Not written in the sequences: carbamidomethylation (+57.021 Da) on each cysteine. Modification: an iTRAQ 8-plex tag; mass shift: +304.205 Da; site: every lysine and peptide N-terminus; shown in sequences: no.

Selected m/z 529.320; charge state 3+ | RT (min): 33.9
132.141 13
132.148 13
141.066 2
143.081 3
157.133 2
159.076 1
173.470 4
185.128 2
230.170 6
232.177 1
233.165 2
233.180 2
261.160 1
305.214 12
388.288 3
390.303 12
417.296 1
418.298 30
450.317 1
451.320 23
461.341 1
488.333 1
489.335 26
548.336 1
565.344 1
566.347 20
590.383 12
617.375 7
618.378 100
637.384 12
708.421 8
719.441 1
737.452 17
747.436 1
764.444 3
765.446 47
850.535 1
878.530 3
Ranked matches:
- IAEFLAADK 0.99
PTMs: only the fixed ones | Calculated monoisotopic mass: 1584.9337 Da | Intensity explained: 84% | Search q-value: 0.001 | Measured neutral mass: 1584.938 Da
Peak labels: 143.08 internal AA; 157.13 internal LA-CO; 185.13 internal LA; 233.17 internal FL-CO; 261.16 internal FL; 305.21 cleaved tag; 390.30 a1; 418.30 b1; 451.32 y1; 461.34 a2; 489.34 b2; 548.34 y2-H2O; 566.35 y2; 590.38 a3; 618.38 b3; 637.38 y3; 708.42 y4; 737.45 a4; 747.44 b4-H2O; 765.45 b4; 850.54 a5; 878.53 b5

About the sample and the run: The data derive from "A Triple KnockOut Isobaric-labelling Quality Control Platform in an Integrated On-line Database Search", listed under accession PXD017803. Species: Saccharomyces cerevisiae. Enzyme used for proteolysis: trypsin. Fragmentation | HCD.